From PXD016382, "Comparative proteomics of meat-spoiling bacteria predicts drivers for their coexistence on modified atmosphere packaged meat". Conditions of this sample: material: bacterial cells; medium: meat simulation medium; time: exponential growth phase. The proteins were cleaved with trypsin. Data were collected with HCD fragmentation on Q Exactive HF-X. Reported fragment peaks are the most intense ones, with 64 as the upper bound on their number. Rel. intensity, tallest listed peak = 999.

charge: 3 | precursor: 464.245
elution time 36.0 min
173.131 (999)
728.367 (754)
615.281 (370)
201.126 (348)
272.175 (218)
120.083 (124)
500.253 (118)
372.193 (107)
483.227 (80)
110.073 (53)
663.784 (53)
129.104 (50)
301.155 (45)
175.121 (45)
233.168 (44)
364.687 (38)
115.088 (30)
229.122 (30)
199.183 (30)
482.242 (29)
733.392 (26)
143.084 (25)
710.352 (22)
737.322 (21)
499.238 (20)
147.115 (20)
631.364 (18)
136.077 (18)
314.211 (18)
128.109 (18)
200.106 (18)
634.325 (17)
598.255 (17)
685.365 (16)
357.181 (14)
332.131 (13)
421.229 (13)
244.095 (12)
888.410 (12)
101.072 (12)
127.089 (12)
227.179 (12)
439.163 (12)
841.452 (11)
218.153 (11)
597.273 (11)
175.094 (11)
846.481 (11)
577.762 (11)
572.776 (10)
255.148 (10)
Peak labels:
- y1 +R, 175.12
- y5, 634.33
- y6 +V, 733.39
- y7 +I, 846.48
- b2 +AA, 143.08
- a2, 115.09
Candidate peptides:
1) AAAMEAIVSDKER (prob. 65%)
2) another sequence or form (prob. 35%)